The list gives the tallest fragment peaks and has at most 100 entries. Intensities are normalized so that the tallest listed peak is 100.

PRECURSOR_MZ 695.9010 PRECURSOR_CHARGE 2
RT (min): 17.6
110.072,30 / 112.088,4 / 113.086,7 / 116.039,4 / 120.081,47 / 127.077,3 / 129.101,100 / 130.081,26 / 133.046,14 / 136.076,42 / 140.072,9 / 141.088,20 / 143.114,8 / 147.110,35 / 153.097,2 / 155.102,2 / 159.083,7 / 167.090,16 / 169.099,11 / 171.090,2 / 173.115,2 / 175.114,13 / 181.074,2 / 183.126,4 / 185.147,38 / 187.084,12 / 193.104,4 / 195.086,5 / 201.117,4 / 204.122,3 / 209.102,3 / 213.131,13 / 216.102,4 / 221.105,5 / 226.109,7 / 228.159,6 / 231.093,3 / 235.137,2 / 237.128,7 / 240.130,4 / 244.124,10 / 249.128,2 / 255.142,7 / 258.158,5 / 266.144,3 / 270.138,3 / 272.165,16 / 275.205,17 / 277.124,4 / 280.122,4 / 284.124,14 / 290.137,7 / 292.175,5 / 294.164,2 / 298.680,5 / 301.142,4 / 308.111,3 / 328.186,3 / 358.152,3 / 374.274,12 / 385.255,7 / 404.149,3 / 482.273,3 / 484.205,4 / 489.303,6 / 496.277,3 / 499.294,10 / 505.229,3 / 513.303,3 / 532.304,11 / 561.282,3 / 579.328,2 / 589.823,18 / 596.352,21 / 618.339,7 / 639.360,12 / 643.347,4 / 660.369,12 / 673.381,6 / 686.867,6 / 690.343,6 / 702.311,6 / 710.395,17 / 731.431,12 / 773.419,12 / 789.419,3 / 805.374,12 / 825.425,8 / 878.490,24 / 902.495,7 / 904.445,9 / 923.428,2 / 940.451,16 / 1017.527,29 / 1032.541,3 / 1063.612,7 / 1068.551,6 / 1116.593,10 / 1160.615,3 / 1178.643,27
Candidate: LVDK[Carbamidomethyl]FLEDVKK [90%]
PTMs: carbamidomethylation on K4
Chemical formula: C64H107N15O19
Monoisotopic mass: 1389.7868 Da
Share of listed intensity explained: 37%
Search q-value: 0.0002
From protein: Alpha-1-antitrypsin (SERPINA1, P01009)
Protein positions: 150-160
Organism: Homo sapiens
Precursor neutral mass: 1389.787 Da
Residues the ladder does not order: none
Fragment annotation: y2 (275.205), y3 (374.274), y4 (489.303), y5 (618.339), y6 (731.431), y7 (878.490), y8 (1063.612), y8^2 (532.304), y9 (1178.643), y9^2 (589.823), y10^2 (639.360), b3 (328.186), b4 (513.303), b5 (660.369), b7 (902.495), b8 (1017.527), b9 (1116.593), y1-H2O (129.101), y9-H2O (1160.615), b4-NH3 (496.277), b5-NH3 (643.347), int. FLED (505.229), immonium F (120.081)

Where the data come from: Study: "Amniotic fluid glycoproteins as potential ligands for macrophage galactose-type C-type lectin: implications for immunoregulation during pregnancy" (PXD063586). Organism(s): Homo sapiens. Experimental condition: material: amniotic fluid. Proteins were digested with trypsin. These spectra were measured on Orbitrap Exploris 480.